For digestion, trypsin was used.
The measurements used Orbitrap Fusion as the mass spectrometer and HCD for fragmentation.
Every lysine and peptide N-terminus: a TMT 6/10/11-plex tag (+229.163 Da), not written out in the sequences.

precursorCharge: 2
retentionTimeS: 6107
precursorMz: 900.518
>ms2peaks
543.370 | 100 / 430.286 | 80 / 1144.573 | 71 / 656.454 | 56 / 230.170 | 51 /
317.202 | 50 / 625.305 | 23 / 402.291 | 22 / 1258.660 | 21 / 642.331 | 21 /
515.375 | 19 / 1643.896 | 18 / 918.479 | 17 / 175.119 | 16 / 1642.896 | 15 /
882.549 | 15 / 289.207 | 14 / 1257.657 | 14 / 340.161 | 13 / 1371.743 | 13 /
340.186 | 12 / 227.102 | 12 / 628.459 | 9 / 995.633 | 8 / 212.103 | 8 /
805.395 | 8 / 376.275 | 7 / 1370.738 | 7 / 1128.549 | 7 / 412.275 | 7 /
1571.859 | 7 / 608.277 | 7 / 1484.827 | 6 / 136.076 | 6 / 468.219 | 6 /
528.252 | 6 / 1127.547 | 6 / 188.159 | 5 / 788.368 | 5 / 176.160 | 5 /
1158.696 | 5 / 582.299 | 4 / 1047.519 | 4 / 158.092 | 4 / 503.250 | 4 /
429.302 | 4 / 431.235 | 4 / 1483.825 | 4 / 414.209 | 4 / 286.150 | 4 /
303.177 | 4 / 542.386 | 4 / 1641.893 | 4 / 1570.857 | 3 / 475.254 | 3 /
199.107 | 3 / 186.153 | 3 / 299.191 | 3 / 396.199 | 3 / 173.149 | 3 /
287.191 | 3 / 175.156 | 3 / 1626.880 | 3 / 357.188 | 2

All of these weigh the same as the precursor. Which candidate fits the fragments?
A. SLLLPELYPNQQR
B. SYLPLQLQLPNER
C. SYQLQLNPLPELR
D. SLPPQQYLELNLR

SLLLPELYPNQQR, listed as A.

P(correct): 0.99
Peaks accounted for: 175.119 (y1); 303.177 (y2); 431.235 (y3); 642.331 (y5); 805.395 (y6); 918.479 (y7); 1047.519 (y8); 1144.573 (y9); 1257.657 (y10); 1370.738 (y11); 1483.825 (y12); 317.202 (b1); 430.286 (b2); 543.370 (b3); 656.454 (b4); 882.549 (b6); 995.633 (b7); 1158.696 (b8); 158.092 (y1-NH3); 286.150 (y2-NH3); 414.209 (y3-NH3); 528.252 (y4-NH3); 625.305 (y5-NH3); 788.368 (y6-NH3); 1127.547 (y9-NH3); 412.275 (b2-H2O); 289.207 (a1); 402.291 (a2); 515.375 (a3); 628.459 (a4); 199.107 (internal PE-CO); 212.103 (internal PN); 227.102 (internal PE); 340.161 (internal PNQ); 340.186 (internal LPE); 468.219 (internal PNQQ); 503.250 (internal PELY); 136.076 (imm. Y); 230.170 (whole tag); 1128.549 (y9-NH3 M+1); 1258.660 (y10 M+1); 1484.827 (y12 M+1)